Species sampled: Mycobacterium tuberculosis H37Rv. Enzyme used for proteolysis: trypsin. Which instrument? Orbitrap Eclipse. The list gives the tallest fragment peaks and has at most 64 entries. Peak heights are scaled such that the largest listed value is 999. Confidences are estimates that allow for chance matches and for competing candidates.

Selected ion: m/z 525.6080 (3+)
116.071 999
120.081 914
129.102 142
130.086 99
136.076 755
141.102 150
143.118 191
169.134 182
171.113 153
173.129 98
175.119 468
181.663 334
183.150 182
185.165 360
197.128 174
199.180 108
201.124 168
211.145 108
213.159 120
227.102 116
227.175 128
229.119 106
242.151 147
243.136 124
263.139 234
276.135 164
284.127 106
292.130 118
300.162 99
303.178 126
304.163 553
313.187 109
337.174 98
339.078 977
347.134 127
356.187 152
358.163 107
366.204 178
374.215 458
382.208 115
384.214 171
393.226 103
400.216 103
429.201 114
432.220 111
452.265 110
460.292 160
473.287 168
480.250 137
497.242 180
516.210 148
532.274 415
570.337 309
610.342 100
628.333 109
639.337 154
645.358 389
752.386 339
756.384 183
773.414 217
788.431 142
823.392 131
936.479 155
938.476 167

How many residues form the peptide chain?
13 residues in total.

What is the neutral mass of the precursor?
Evaluating 3 × (m/z − 1.00728) gives 1573.802 Da.

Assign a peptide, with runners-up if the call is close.
#1 IEDAPLYQIIDER, 0.99

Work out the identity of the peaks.
imm(Y) 136.076, y1 175.119, b2 243.136, internal DAP 284.127, y2 304.163, b3 358.163, b4 429.201, y4 532.274, y5-NH3 628.333, b6 639.337, y5 645.358, y6-NH3 756.384, y6 773.414, y7 936.479

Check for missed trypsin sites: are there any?
No missed cleavages.

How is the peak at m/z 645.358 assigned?
Ion: y5. m/z: 645.358. Corresponds to the last 5 residues (IIDER), charge 1+.

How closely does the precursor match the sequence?
Calculation gives m/z 525.6069, hence an error of +2.1 ppm.